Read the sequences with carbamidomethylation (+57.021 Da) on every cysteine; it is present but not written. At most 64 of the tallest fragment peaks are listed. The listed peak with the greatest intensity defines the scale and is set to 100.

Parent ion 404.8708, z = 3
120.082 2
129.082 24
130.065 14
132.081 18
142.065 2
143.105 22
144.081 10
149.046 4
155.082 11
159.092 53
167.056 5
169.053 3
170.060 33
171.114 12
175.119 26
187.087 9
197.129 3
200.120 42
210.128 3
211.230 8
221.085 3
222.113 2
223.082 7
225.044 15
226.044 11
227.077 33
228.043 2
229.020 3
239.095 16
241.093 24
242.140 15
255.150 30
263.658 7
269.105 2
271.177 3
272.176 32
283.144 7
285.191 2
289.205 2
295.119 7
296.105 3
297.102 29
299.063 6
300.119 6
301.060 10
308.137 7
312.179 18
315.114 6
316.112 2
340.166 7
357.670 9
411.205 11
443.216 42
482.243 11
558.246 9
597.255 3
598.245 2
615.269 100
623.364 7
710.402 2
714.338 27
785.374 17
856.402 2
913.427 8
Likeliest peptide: WLGAAVGDMHR, probability 99%
Mods: none
Chemical formula: C53H81N17O14S
Explained intensity: 43%
Backbone bonds with an ion: 9 of 10
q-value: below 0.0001
Precursor neutral mass: 1211.591 Da
Order not fixed by the main ion series: W1-L2
Ion assignments:
159.092 immonium W
171.114 internal-LG
175.119 y1+
222.113 y3++
269.105 internal-MH
272.176 a2+
308.137 y5++
312.179 y2+
357.670 y6++
443.216 y3+
558.246 y4+
597.255 y5-H2O+
598.245 y5-NH3+
615.269 y5+
714.338 y6+
785.374 y7+
856.402 y8+
913.427 y9+

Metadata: Source species: Brucella abortus. The sample: strain: 104-M; material: cells. Digestion: trypsin. Instrument of acquisition: Q Exactive.